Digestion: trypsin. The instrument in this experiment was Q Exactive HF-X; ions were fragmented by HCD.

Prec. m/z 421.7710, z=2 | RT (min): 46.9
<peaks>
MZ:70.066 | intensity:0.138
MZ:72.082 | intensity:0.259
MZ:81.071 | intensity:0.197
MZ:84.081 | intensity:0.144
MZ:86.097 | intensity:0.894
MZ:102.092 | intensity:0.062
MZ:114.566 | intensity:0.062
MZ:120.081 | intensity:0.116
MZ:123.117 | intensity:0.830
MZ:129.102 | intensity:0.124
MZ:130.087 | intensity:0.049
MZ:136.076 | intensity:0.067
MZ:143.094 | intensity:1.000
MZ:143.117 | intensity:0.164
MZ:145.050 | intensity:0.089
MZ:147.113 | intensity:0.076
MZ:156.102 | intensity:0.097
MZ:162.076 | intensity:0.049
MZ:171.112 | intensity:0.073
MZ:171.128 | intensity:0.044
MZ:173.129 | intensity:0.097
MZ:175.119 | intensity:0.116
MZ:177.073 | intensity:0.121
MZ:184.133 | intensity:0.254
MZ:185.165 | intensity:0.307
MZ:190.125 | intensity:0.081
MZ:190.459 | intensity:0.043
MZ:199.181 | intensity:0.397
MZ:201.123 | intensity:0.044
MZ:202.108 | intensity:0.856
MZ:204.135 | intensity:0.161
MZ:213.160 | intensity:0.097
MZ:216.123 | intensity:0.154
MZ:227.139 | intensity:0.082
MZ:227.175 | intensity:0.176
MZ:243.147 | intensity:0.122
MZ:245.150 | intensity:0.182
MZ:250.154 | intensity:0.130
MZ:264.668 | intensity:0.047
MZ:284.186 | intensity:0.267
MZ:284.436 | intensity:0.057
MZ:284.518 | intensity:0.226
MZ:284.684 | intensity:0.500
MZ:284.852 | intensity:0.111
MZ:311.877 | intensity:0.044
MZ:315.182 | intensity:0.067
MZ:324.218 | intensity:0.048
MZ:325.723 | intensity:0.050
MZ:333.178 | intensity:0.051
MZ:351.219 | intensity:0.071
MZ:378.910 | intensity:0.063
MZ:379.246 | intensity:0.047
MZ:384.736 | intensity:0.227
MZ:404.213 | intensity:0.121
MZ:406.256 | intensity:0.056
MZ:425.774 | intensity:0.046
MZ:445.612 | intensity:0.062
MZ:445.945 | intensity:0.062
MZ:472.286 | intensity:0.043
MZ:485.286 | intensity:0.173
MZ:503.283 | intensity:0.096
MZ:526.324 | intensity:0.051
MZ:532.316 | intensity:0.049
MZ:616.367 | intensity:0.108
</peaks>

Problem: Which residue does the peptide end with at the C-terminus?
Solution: The residue is lysine (K).

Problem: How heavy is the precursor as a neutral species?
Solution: Subtract 1.00728 from the m/z and multiply the result by 2: 841.527 Da.

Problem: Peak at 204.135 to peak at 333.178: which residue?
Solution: Difference 129.043, in line with glutamate (E) (residue mass 129.043).

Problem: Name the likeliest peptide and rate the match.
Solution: LLLVAEGK
ID confidence: firm, 99%

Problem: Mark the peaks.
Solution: 86.097 (immonium L/I); 199.181 (a2); 72.082 (immonium V); 227.175 (b2); 204.135 (y2); 84.081 (immonium K-NH3); 129.102 (y1-H2O); 404.213 (y4); 616.367 (y6); 503.283 (y5); 147.113 (y1); 333.178 (y3); 130.087 (y1-NH3)

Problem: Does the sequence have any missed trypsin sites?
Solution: Count: 0.

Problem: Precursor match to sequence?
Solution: Computed m/z 421.7709, giving +0.2 ppm error.